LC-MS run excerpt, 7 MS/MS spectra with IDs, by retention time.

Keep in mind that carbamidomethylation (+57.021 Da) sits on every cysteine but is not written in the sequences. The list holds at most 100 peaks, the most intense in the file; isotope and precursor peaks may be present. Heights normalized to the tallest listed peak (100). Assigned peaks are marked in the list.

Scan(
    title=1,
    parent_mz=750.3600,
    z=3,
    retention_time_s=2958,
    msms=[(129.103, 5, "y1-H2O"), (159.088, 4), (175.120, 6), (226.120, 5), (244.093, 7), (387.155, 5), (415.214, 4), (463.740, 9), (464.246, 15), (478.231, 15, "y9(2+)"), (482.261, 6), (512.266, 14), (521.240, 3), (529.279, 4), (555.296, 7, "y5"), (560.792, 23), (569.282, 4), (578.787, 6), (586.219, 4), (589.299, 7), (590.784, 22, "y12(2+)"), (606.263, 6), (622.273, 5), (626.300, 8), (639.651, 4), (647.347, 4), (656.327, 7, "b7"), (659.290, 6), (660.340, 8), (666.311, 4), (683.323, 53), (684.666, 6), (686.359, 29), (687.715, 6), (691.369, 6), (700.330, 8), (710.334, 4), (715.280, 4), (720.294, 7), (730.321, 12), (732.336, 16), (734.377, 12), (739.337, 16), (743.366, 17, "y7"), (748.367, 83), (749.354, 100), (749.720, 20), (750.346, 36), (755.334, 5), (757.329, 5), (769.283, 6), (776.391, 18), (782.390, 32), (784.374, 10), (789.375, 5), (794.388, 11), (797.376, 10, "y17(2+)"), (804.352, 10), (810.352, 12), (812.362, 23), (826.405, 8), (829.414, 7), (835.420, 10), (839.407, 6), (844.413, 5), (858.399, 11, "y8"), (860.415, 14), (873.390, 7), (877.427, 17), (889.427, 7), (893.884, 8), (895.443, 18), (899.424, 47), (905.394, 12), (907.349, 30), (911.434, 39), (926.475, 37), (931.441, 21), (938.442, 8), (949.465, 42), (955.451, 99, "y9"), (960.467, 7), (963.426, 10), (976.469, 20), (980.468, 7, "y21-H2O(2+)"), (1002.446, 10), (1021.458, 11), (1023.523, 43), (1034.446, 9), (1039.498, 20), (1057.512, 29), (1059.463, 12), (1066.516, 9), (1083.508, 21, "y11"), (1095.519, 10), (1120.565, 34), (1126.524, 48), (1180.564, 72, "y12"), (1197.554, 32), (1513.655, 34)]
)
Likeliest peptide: SSPPTSVPAGSTPGAPDSTAEHAK
Certainty: 0.90
PTMs: none; Monoisotopic mass: 2248.0608 Da; Share of listed intensity explained: 17%; Bonds covered: 7 of 23; Residues whose order the peaks leave open: S1-V7, P8-T12, G14-A15, S18-T19, A20-K24
Likely also present: DQSSWQNSDASQEVGGHQER [z=3] - 175.12 -> y1 | 244.09 -> b2 | 569.28 -> y4 | 626.30 -> y5 | 683.32 -> y6 | 782.39 -> y7 | 911.43 -> y8 | 1039.50 -> y9 | 1126.52 -> y10

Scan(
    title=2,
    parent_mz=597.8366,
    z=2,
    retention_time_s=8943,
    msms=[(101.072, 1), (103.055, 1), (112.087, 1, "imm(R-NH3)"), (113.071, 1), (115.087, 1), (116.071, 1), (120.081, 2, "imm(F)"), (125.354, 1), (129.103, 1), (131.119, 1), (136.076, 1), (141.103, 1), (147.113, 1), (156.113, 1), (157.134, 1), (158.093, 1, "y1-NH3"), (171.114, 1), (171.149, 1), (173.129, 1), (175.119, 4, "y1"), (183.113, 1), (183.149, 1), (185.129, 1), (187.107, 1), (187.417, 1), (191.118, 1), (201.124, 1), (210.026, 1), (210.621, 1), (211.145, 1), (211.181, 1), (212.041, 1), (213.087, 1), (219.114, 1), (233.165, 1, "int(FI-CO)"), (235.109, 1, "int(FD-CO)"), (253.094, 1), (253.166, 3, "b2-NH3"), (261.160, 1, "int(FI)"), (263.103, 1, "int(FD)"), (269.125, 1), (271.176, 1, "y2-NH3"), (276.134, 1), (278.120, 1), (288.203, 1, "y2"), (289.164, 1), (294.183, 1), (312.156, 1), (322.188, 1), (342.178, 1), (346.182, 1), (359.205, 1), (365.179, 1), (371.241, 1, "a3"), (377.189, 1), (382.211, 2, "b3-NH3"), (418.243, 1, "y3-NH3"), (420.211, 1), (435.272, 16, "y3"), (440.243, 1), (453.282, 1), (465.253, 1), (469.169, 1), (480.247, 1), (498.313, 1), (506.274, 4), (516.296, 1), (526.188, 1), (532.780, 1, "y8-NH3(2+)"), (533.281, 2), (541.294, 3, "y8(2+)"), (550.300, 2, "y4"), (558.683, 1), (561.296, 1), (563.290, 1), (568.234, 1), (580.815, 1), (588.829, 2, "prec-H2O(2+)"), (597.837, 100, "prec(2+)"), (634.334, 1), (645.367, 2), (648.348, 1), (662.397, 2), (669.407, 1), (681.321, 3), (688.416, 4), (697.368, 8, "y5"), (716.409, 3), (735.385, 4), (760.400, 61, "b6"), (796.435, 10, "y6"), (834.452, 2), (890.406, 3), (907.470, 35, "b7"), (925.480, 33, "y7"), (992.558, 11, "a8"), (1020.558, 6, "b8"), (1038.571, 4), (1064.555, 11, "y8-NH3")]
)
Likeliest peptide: LREVFDFIR
Certainty: 0.99
PTMs: none; Monoisotopic mass: 1193.6557 Da; Share of listed intensity explained: 84%; Bonds covered: 8 of 8; Residues whose order the peaks leave open: none
Likely also present: SEHDVLFQVTQFPSR [z=3] - 359.21 -> y3 | 469.17 -> b4 | 506.27 -> y4 | 568.23 -> b5 | 634.33 -> y5 | 681.32 -> b6 | 735.39 -> y6 | 834.45 -> y7

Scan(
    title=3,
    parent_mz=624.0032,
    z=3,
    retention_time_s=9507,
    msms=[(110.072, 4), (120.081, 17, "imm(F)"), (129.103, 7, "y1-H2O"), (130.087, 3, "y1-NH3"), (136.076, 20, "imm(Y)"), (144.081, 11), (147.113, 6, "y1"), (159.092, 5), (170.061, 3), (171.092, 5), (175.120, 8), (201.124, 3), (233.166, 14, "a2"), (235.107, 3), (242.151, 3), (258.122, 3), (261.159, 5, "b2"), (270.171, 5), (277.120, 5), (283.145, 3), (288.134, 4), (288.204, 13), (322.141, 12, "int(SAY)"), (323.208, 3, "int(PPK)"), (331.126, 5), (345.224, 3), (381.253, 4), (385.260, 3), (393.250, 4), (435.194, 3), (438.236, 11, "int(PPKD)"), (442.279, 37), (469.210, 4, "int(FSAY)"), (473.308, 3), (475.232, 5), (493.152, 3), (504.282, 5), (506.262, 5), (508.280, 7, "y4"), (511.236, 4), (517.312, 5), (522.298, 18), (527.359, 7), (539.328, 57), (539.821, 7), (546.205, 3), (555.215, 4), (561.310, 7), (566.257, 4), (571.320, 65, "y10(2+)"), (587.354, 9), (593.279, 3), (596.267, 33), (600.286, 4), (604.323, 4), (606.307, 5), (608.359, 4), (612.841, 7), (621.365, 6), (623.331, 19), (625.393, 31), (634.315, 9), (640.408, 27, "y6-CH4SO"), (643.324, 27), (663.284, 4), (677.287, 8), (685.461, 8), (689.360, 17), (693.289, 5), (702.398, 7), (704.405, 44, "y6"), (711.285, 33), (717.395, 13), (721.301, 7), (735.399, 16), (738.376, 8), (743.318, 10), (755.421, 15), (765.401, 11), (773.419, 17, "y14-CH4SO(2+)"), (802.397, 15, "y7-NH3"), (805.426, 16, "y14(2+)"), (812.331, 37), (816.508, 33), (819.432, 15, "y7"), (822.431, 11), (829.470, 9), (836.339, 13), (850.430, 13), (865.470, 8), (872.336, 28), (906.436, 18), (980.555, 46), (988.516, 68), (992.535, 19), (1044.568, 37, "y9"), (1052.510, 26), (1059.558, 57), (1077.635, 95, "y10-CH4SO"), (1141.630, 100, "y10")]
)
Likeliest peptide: IFSAYFPPKDPVTM(+15.99)LK
Certainty: 0.90
PTMs: oxidation on M14; Monoisotopic mass: 1868.9746 Da; Share of listed intensity explained: 35%; Bonds covered: 7 of 15; Residues whose order the peaks leave open: I1-F2, S3-F6, P8-K9, P11-V12, T13-L15

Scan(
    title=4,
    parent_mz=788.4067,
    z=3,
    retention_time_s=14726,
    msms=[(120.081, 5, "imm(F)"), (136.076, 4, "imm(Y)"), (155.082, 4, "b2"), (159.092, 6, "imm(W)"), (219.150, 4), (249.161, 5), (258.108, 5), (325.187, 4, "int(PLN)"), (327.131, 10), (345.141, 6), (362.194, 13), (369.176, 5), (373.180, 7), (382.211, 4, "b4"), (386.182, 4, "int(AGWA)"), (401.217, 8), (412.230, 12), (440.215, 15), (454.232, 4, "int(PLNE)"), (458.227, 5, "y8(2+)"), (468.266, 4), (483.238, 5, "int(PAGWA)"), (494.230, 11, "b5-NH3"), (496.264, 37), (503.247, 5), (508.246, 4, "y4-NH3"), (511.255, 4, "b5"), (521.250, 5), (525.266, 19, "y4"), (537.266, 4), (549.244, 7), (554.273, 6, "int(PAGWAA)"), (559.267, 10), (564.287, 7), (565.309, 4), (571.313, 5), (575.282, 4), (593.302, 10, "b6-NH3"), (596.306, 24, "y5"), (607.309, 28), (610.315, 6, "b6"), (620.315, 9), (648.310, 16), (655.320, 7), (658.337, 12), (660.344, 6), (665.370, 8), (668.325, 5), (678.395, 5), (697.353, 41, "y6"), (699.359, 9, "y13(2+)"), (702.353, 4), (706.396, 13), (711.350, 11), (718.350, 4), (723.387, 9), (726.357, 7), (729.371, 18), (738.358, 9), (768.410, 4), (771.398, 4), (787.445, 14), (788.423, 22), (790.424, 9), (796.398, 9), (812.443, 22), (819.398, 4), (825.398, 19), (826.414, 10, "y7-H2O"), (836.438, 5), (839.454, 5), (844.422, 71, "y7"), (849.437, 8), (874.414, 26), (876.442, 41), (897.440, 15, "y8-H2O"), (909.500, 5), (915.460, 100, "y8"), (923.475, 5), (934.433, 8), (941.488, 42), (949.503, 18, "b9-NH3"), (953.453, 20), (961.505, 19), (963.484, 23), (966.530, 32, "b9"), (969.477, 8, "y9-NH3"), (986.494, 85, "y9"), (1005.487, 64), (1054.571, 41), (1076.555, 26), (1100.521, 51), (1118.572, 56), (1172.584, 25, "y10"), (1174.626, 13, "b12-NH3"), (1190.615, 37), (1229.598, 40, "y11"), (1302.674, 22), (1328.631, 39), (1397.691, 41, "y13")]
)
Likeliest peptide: GPLNEVLKDPAGWAAFTAYNTK
Certainty: 0.99
PTMs: none; Monoisotopic mass: 2362.1957 Da; Share of listed intensity explained: 39%; Bonds covered: 13 of 21; Residues whose order the peaks leave open: G1-P2, L3-N4, L7-D9, P10-A11, Y19-K22
Likely also present: DAASLIEFAVM(+15.99)HAGK [z=2] - 258.11 -> b3 | 345.14 -> b4 | 412.23 -> y4 | 559.27 -> y5 | 571.31 -> b6 | 658.34 -> y6 | 729.37 -> y7 | 876.44 -> y8 | 1005.49 -> y9 | 1118.57 -> y10

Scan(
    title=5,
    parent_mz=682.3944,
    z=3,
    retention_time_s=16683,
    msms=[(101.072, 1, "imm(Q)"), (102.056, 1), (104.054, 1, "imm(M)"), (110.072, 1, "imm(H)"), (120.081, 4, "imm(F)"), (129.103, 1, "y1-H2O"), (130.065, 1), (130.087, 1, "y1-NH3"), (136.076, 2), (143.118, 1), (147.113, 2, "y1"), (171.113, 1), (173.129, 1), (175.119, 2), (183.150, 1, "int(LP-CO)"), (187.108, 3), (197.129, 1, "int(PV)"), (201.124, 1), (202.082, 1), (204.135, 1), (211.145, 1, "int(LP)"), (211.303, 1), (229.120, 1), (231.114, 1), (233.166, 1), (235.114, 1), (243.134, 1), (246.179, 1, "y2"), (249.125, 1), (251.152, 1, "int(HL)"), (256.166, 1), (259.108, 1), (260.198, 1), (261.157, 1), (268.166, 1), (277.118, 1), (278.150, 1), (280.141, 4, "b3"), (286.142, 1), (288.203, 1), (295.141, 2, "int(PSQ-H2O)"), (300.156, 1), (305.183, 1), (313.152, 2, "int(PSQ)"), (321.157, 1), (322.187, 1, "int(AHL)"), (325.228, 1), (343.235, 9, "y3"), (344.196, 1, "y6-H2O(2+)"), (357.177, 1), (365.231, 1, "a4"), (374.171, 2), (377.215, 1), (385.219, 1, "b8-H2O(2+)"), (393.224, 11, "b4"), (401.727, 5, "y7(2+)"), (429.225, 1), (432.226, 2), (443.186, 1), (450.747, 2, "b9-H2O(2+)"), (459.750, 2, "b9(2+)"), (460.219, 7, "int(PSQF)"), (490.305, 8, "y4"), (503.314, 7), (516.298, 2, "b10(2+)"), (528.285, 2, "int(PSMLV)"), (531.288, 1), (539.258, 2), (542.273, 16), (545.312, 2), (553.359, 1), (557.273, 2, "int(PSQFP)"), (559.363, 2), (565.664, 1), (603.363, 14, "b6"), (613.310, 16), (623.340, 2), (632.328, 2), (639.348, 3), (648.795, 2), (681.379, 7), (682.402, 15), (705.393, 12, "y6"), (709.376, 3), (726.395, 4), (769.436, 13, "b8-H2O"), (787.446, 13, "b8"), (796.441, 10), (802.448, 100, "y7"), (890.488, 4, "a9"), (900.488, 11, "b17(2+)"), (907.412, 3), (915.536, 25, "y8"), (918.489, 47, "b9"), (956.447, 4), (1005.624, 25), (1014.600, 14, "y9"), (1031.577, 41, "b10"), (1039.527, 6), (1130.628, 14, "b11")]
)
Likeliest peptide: AAHLPLPSMLVLPSQFPVK
Certainty: 0.99
PTMs: none; Monoisotopic mass: 2044.1543 Da; Share of listed intensity explained: 70%; Bonds covered: 13 of 18; Residues whose order the peaks leave open: A1-H3, P5-L6, P7-S8, S14-Q15

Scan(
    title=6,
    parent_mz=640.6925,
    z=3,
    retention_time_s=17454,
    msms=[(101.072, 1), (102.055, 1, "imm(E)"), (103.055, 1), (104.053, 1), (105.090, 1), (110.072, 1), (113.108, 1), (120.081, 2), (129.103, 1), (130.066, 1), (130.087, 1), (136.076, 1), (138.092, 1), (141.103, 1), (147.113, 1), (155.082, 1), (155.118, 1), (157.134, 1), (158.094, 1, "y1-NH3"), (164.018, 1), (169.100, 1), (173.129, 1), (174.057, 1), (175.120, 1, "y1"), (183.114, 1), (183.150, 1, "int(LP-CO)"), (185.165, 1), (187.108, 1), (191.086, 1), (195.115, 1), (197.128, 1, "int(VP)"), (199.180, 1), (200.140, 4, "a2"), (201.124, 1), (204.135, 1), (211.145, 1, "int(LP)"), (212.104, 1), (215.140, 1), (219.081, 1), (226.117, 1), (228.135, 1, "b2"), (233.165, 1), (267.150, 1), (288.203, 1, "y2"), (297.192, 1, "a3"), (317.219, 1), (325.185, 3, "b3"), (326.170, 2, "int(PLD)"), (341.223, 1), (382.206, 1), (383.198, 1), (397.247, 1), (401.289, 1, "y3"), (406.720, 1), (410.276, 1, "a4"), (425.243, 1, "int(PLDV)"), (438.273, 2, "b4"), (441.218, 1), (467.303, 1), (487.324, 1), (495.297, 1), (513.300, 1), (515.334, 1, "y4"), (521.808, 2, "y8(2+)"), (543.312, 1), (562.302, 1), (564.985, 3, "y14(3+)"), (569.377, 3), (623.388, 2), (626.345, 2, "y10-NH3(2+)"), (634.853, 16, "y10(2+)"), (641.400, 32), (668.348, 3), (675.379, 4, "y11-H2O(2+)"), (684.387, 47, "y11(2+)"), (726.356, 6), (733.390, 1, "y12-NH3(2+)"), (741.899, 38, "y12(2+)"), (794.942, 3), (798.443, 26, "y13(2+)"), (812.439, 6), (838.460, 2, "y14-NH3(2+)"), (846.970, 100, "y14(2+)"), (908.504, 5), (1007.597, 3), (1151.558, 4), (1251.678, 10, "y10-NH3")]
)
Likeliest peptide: NLPLDVPERELENLLR
Certainty: 0.99
PTMs: none; Monoisotopic mass: 1919.0476 Da; Share of listed intensity explained: 76%; Bonds covered: 10 of 15; Residues whose order the peaks leave open: N1-L2, P7-E8, R9-E12

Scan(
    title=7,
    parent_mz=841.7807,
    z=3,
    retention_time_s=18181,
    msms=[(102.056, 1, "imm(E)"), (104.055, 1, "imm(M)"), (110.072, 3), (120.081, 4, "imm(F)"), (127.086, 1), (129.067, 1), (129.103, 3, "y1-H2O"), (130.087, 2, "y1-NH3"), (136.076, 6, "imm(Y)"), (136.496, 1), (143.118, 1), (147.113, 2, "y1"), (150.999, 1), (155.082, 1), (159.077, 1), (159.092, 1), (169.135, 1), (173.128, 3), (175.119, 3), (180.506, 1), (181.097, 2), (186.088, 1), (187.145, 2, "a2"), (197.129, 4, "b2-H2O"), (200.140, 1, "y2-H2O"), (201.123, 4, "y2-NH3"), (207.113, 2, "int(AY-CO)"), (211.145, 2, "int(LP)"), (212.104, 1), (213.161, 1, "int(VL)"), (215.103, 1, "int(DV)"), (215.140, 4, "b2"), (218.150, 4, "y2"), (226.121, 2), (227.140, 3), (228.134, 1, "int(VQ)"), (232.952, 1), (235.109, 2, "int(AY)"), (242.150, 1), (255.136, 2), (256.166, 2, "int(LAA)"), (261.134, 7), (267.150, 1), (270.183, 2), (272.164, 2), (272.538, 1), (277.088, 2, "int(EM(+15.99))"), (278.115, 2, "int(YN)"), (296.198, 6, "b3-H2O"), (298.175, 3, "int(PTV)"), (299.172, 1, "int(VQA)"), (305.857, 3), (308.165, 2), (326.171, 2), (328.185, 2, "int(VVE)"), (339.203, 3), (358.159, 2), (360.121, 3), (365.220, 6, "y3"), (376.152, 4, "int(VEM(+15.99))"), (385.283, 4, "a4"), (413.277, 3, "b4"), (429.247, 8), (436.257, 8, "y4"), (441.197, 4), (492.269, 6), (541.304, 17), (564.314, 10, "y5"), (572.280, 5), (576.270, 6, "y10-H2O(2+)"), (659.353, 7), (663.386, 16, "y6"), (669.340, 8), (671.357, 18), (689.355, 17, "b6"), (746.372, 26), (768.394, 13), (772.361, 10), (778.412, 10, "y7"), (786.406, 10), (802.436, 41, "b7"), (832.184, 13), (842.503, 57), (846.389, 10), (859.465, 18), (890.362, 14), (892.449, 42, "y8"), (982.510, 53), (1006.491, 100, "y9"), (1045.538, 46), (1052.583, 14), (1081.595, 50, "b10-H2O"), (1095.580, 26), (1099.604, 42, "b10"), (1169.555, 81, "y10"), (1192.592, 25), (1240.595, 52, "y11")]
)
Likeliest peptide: ITVVEM(+15.99)LPTVLAAYNNDVQAFAK
Certainty: 0.99
PTMs: oxidation on M6; Monoisotopic mass: 2522.3091 Da; Share of listed intensity explained: 54%; Bonds covered: 16 of 22; Residues whose order the peaks leave open: I1-T2, E5-M6, P8-V10, L11-A12

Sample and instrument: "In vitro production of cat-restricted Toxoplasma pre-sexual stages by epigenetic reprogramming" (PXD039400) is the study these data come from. Species in the dataset: Homo sapiens and Toxoplasma gondii RH. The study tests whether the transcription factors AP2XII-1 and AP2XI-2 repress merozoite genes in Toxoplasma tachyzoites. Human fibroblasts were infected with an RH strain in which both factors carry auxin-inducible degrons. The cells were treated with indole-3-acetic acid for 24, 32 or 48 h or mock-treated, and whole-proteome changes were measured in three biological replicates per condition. The digesting enzyme was trypsin. Which instrument? Q Exactive HF.